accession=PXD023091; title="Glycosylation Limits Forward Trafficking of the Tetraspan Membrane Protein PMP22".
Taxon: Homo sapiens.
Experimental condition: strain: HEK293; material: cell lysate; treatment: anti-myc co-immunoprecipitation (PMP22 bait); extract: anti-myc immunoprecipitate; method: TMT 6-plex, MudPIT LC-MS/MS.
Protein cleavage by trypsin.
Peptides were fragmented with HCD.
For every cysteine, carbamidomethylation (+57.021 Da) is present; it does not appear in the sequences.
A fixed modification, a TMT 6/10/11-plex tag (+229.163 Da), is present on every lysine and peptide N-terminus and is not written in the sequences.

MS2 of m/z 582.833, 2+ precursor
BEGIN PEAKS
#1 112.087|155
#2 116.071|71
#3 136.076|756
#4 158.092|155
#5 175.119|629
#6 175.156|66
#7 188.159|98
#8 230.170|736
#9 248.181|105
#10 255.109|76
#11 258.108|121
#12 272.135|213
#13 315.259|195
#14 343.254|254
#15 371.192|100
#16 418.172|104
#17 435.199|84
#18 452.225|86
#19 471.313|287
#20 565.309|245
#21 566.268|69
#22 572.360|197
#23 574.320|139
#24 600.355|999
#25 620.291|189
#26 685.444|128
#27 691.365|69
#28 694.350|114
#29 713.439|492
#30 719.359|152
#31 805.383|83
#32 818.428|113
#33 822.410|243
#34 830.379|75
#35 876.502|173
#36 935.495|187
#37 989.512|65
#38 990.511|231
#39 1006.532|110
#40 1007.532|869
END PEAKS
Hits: {"LQEIYNR": "very strong, 99%"}
Mods: only the fixed ones
Calculated monoisotopic mass: 1163.6502 Da
Share of listed intensity explained: 71%
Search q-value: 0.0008
Organism: Homo sapiens
Stretches of unproven order: none
Peak assignments: 112.087 -> imm(R-NH3), 136.076 -> imm(Y), 158.092 -> y1-NH3, 175.119 -> y1, 230.170 -> whole tag, 258.108 -> int(QE), 272.135 -> y2-NH3, 315.259 -> a1, 343.254 -> b1, 371.192 -> int(QEI), 435.199 -> y3-NH3, 452.225 -> y3, 471.313 -> b2, 565.309 -> y4, 572.360 -> a3, 574.320 -> precursor-NH3++, 600.355 -> b3, 685.444 -> a4, 694.350 -> y5, 713.439 -> b4, 805.383 -> y6-NH3, 822.410 -> y6, 876.502 -> b5